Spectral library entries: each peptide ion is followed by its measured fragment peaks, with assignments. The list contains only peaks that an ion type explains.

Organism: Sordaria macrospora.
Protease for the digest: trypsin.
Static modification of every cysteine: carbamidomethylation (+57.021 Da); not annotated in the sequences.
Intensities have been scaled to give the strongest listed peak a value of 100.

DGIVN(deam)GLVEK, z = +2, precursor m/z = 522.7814
84.081   1.2 "Imm-K-NH3",
86.097   100.0 "Imm-L/I",
88.039   1.4 "a1",
129.102   2.4 "y1-H2O",
130.087   1.1 "y1-NH3",
143.118   2.1 "internal GI-CO",
145.061   2.1 "a2",
147.113   4.0 "y1",
171.113   1.3 "internal GI",
173.056   5.0 "b2",
185.164   3.8 "internal IV-CO",
213.159   2.0 "internal IV",
229.118   1.2 "internal VE",
258.144   20.4 "a3",
276.155   6.9 "y2",
286.139   29.1 "b3",
357.213   5.9 "y3-H2O",
367.199   2.1 "b4-H2O",
375.224   7.4 "y3",
385.208   11.5 "b4",
488.309   1.2 "y4",
545.329   10.3 "y5",
642.344   1.8 "y6-H2O",
643.331   1.5 "y6-NH3",
660.355   36.4 "y6",
741.413   3.3 "y7-H2O",
759.423   48.5 "y7"
P(correct): 0.99

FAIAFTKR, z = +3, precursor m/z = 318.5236
86.097   30.2 "Imm-L/I",
120.081   100.0 "Imm-F",
157.133   35.7 "internal AI-CO",
175.119   8.3 "y1",
185.128   12.8 "internal AI",
191.118   12.9 "a2",
219.112   4.9 "b2",
256.165   1.5 "internal AIA",
303.213   2.3 "y2",
311.686   4.5 "y5(2+)",
368.229   1.1 "y6(2+)",
403.746   1.1 "y7(2+)",
404.261   10.4 "y3",
551.329   18.6 "y4",
605.338   1.8 "y5-NH3",
622.366   44.6 "y5"
P(correct): 0.99